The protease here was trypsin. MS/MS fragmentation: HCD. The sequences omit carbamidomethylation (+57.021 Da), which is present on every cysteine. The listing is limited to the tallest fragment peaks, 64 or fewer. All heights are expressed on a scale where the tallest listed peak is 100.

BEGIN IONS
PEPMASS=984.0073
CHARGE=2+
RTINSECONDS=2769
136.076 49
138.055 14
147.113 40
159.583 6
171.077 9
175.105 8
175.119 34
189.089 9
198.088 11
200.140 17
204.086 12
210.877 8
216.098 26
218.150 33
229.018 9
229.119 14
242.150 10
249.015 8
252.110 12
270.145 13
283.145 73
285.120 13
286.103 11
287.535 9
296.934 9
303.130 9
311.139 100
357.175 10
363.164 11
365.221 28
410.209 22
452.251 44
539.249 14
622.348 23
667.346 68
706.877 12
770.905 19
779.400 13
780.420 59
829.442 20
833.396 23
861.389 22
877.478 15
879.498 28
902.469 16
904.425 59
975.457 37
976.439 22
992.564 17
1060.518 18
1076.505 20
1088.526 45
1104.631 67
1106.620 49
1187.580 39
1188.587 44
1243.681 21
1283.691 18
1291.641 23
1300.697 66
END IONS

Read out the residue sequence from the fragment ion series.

Given a precursor m/z of 984.0073 and a charge of 2+, the neutral mass equals 1966.000 Da.

From a start of water plus a proton (19.018), the y ions read from the C-terminal end:
y1 147.113: +128.095 = K
y2 218.150: +71.037 = A
y3 365.221: +147.071 = F
y4 452.251: +87.030 = S
y6 667.346: +215.095 = a gap that fits N + T, or Q + S (order open)
y7 780.420: +113.074 = L/I
y8 879.498: +99.078 = V
y9 992.564: +113.066 = L/I
y10 1106.620: +114.056 = N
y11 1243.681: +137.061 = H
y12 1300.697: +57.016 = G
Step from the final y ion to the whole peptide (MH+): 666.31 = a stretch that the mass alone does not identify

We read the b series from the N-terminus, starting from a proton (1.007):
b2 311.139: +310.132 = a gap that fits F + Y (order open)
b3 410.209: +99.070 = V
b4 539.249: +129.040 = E
b? 861.389: +322.140 = a stretch that the mass alone does not identify
b? 1088.526: +227.137 = a gap that fits A + R, or L/I + N, or Q + V (order open)
b? 1187.580: +99.054 = V

b 539.249 plus y 1300.697 differs from the neutral mass plus two protons by 128.07 = Q

Combined: <gap 310.132>VEQGHNLVL<gap 215.095>SFAK. These steps give only the mass of each gap. Any L could be I.

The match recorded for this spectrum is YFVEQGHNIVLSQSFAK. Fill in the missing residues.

YF weighs 310.132, for the gap of 310.132.
SQ weighs 215.091, for the gap of 215.095.
Peptide mass: 1965.995 Da (calculated).

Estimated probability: 0.99
Ion assignments: 136.076 (imm. Y); 147.113 (y1); 198.088 (internal-SQ-H2O); 200.140 (y2-H2O); 216.098 (internal-SQ); 218.150 (y2); 229.119 (internal-VE); 252.110 (internal-HN); 283.145 (a2); 285.120 (internal-SQS-H2O); 303.130 (internal-SQS); 311.139 (b2); 357.175 (internal-VEQ); 363.164 (internal-QSF); 365.221 (y3); 410.209 (b3); 452.251 (y4); 539.249 (b4); 622.348 (y11++); 667.346 (y6); 770.905 (y14-NH3++); 779.400 (y14++); 780.420 (y7); 833.396 (a7); 861.389 (b7); 879.498 (y8); 902.469 (y16++); 992.564 (y9); 1060.518 (a9); 1088.526 (b9); 1106.620 (y10); 1187.580 (b10); 1188.587 (b10 iso1); 1243.681 (y11); 1283.691 (y12-NH3); 1300.697 (y12)